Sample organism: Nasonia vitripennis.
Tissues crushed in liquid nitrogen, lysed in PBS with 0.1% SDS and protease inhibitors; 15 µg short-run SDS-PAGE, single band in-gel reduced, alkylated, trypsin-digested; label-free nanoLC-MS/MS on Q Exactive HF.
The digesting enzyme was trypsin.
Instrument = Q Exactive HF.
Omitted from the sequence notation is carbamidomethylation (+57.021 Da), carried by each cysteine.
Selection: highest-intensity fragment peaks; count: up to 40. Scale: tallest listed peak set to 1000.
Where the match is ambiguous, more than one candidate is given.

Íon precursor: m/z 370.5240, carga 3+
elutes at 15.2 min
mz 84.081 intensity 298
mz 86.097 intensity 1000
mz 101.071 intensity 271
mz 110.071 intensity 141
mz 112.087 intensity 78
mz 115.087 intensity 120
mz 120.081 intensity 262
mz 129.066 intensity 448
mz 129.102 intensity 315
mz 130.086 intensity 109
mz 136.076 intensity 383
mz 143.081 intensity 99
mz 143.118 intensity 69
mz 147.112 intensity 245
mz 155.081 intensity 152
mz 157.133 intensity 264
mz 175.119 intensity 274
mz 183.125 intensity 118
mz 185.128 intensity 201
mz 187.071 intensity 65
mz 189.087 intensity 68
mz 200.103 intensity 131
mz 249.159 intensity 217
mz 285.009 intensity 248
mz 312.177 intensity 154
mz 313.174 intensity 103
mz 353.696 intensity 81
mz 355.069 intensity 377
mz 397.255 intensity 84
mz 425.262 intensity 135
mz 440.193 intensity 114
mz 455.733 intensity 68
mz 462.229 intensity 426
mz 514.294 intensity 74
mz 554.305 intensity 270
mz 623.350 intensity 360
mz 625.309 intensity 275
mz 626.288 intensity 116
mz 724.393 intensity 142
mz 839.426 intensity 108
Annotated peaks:
147.112: y1
397.255: y3
623.350: y5
312.177: y5²⁺
724.393: y6
839.426: y7
455.733: y8²⁺
129.066: b2
200.103: b3
129.102: y1-H2O
130.086: y1-NH3
353.696: y6-H2O²⁺
101.071: a2
84.081: immonium K-NH3
86.097: immonium L/I
110.071: immonium H
Assignment: AGAADTPEHLK 99%
Elemental formula: C47H76N14O17; Monoisotopic mass: 1108.5513 Da; Mass error: -1.0 ppm; Bond coverage: 7 of 10; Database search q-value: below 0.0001